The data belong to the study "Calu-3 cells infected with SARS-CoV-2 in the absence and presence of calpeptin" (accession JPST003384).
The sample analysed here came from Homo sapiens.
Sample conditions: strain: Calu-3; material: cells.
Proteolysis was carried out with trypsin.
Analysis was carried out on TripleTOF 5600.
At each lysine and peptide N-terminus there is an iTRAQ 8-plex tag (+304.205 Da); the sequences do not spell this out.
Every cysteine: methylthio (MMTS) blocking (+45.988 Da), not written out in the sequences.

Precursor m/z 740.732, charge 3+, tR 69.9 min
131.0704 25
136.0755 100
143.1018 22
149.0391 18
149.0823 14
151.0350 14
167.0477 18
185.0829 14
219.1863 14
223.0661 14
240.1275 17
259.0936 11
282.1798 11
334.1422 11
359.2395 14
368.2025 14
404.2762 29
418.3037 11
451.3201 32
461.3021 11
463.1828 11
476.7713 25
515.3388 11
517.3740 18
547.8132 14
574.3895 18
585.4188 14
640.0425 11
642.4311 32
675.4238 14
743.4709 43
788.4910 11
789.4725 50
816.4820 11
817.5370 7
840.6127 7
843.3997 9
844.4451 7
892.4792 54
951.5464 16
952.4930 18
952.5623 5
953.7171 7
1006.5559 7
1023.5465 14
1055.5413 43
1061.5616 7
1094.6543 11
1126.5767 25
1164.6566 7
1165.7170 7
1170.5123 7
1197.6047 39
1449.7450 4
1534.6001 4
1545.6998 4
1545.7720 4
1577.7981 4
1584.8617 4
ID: VGLTNYAAAYCTGLLLAR
Match confidence: firm, 99%
Other possibilities: -
Modified residues: only the fixed ones
Calculated mass: 2219.1749 Da
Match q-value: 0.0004
Protein match: Large ribosomal subunit protein uL18 (RPL5, P46777)
Measured neutral mass: 2219.174 Da
Order not shown by the fragments: Y6-A7, L16-R18
Assigned peaks: 136.0755 (imm(Y)) | 892.4792 (y8) | 789.4725 (b5) | 743.4709 (y7) | 1055.5413 (y9) | 1197.6047 (y11) | 642.4311 (y6) | 404.2762 (b1) | 1126.5767 (y10) | 574.3895 (b3) | 675.4238 (b4) | 359.2395 (y3) | 585.4188 (y5) | 461.3021 (b2) | 1006.5559 (b7-NH3) | 1545.7720 (y14)